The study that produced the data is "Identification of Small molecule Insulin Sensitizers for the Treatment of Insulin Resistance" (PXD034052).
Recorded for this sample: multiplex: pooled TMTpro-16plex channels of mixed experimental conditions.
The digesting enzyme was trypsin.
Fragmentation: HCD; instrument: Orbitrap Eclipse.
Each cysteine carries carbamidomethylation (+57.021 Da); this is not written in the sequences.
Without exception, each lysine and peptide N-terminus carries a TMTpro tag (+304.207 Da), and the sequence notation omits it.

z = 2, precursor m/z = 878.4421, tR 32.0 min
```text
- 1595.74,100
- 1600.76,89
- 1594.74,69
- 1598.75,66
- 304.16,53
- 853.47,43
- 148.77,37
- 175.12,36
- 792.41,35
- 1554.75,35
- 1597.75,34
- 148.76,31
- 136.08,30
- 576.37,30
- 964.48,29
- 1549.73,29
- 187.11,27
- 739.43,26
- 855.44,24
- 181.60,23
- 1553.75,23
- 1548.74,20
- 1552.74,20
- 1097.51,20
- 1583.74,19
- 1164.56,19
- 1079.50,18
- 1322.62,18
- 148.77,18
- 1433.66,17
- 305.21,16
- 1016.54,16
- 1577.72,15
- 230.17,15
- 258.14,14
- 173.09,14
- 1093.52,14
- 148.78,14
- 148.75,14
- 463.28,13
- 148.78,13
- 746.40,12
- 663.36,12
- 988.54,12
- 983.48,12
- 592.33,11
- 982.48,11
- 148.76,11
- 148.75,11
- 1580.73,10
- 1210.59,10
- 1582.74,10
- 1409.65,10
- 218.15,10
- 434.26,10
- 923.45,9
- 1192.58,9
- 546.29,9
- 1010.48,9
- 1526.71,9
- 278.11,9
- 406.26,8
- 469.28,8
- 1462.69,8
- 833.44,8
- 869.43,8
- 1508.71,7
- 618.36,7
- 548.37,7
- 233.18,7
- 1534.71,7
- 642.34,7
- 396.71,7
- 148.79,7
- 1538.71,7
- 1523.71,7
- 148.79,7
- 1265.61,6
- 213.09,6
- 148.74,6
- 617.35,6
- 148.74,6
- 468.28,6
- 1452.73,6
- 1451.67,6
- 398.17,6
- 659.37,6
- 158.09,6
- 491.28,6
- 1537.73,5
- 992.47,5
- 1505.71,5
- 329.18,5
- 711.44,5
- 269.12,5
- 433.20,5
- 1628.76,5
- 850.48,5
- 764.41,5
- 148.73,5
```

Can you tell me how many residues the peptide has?
The peptide is 13 residues long.

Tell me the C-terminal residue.
Arginine, R.

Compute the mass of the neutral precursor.
1754.870 Da, found by subtracting 1.00728 from the m/z and multiplying the difference by 2.

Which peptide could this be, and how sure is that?
T(+27.99)GTAEMSSILEER
Probability correct: 90%
Could also be: -

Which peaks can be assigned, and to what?
y2+	304.16
y1+	175.12
b5+	792.41
y8+	964.48
b8+	1097.51
y10+	1164.56
b8-H2O+	1079.50
y12+	1322.62
intact tag	305.21
y9+	1093.52
a2+	463.28
y6+	746.40
b4+	663.36
a7+ 13C	983.48
b3+	592.33
a7+	982.48
b9+	1210.59
b1+	434.26
b6+	923.45
b9-H2O+	1192.58
y4+	546.29
b7+	1010.48
a1+	406.26
y7+	833.44
precursor-H2O++	869.43
y5-NH3+	642.34
y11+	1265.61
b11+	1452.73
y5+	659.37
y1-NH3+	158.09
b2+	491.28
b7-H2O+	992.47
y3+	433.20
a5+	764.41

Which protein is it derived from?
ATP synthase F(1) complex subunit alpha, mitochondrial (Atp5f1a, Q03265), residues 46 to 58.

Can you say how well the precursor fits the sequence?
Error +0.9 ppm vs. calculated m/z 878.4413.

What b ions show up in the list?
b1, b2, b3, b4, b5, b6, b7, b8, b9 and b11.

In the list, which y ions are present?
y1, y2, y3, y4, y5, y6, y7, y8, y9, y10, y11 and y12.